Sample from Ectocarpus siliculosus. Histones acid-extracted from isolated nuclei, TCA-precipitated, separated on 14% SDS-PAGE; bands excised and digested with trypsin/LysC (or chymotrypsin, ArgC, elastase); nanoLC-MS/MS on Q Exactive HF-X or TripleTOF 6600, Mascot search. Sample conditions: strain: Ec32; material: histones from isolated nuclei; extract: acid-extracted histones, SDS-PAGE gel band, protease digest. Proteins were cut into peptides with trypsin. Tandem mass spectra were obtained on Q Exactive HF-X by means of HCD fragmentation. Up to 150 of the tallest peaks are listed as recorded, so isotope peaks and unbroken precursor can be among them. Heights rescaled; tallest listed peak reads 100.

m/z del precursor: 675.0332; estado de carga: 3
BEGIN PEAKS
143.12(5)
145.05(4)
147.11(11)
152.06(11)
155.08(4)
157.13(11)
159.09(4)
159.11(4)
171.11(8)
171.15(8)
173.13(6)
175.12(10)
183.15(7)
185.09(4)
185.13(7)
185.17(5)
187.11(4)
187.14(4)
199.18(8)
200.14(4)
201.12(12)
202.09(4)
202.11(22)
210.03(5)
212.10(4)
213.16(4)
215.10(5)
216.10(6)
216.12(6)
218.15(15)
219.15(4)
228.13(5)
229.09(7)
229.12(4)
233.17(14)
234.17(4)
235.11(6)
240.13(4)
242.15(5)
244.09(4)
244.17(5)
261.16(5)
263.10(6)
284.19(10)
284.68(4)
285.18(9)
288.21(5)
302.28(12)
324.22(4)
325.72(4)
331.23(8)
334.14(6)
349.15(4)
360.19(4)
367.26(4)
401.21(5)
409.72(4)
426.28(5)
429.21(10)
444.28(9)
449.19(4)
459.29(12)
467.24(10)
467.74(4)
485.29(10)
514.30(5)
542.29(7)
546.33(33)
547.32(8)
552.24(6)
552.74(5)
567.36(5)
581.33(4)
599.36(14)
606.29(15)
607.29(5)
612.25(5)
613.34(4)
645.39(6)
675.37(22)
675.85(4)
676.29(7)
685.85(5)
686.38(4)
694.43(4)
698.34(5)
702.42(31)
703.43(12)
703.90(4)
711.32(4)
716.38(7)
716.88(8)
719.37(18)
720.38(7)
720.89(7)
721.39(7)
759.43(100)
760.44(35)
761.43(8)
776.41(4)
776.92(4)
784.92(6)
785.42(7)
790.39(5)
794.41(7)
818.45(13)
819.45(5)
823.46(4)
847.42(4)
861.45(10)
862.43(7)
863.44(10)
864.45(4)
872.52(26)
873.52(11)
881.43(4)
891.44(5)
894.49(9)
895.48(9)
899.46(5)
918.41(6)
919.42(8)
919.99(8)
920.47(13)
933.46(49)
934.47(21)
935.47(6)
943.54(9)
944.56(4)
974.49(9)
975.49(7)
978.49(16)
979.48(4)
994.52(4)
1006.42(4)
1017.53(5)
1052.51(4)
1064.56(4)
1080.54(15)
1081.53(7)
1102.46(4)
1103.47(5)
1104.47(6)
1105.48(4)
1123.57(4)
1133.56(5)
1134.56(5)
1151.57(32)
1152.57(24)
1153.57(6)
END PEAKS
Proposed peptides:
1. KESNFLVDFALGGVSGAIAK (confidence 99%)
Mods: none
Calculated monoisotopic mass: 2022.0786 Da
Backbone bonds with an ion: 14 of 19
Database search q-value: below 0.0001
Protein match: ADP/ATP translocase (Esi_0211_0009, D7FR66)
Taxon: Ectocarpus siliculosus
Neutral mass: 2022.078 Da
Order not shown by the fragments: K1-F5, G16-A17
What each peak is: 147.11 = y1, 218.15 = y2, 331.23 = y3, 459.29 = y5, 546.33 = y6, 645.39 = y7, 702.42 = y8, 759.43 = y9, 872.52 = y10, 943.54 = y11, 606.29 = b5, 719.37 = b6, 360.19 = b6^2, 818.45 = b7, 409.72 = b7^2, 933.46 = b8, 467.24 = b8^2, 1080.54 = b9, 1151.57 = b10, 200.14 = y2-H2O, 201.12 = y2-NH3, 240.13 = b2-H2O, 401.21 = b7-NH3^2, 1133.56 = b10-H2O, 143.12 = int. LG-CO, 157.13 = int. AL-CO, 159.11 = int. VS-CO, 171.11 = int. LG, 185.13 = int. AL, 185.17 = int. LV-CO, 187.11 = int. VS, 213.16 = int. LV, 215.10 = int. VD, 216.10 = int. SGA, 228.13 = int. LGG, 233.17 = int. FL-CO, 235.11 = int. DF-CO, 242.15 = int. ALG, 261.16 = int. FL, 263.10 = int. DF, 334.14 = int. DFA, 349.15 = int. SNF, 219.15 = y2 13C, 234.17 = int. FL-CO 13C, 467.74 = b8^2 13C, 547.32 = y6 13C, 607.29 = b5 13C, 703.43 = y8 13C, 720.38 = b6 13C, 760.44 = y9 13C, 819.45 = b7 13C, 873.52 = y10 13C, 934.47 = b8 13C, 935.47 = b8 13C2, 1081.53 = b9 13C, 1134.56 = b10-H2O 13C, 1152.57 = b10 13C, 1153.57 = b10 13C2